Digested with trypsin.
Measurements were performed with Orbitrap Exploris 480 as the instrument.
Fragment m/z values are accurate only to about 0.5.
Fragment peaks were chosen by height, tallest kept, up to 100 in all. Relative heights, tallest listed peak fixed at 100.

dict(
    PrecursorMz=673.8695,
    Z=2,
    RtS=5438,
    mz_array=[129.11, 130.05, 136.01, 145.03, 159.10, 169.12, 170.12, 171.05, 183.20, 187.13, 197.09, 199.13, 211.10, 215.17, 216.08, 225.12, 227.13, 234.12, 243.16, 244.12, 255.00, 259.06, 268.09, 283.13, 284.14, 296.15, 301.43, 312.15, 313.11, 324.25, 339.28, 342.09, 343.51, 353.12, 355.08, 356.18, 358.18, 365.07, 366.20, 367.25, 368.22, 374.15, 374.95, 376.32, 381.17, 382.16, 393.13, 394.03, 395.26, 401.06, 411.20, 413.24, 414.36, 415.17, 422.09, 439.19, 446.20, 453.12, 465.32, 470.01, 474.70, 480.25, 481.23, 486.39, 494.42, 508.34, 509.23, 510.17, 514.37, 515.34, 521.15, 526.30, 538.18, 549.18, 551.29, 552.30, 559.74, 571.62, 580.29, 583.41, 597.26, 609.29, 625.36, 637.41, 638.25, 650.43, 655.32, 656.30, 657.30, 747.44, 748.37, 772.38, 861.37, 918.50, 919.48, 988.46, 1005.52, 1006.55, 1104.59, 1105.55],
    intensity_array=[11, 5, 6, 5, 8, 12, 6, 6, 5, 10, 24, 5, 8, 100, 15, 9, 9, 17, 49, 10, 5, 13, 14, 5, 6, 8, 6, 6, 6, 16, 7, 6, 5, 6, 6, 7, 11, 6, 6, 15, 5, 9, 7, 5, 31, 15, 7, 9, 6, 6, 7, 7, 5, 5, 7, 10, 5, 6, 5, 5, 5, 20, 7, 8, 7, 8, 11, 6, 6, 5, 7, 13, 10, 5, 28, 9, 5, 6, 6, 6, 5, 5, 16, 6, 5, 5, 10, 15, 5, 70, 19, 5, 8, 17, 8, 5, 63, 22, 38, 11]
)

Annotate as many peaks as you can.
234.12	y2
381.17	y3
480.25	y4
551.29	y5
650.43	y6
747.44	y7
374.15	y7(2+)
861.37	y8
918.50	y9
1005.52	y10
1104.59	y11
243.16	b2
486.39	b5
129.11	y1-18
988.46	y10-17
225.12	b2-18
324.25	b3-18
411.20	b4-18
215.17	a2
481.23	y4+i
552.30	y5+i
748.37	y7+i
919.48	y9+i
1006.55	y10+i
1105.55	y11+i

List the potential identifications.
EIVSGNPVAVFSK (firm)

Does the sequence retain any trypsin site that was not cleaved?
Zero.

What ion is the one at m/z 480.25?
What appears at m/z 480.25 is y4, namely the last 4 residues (VFSK), charge 1+.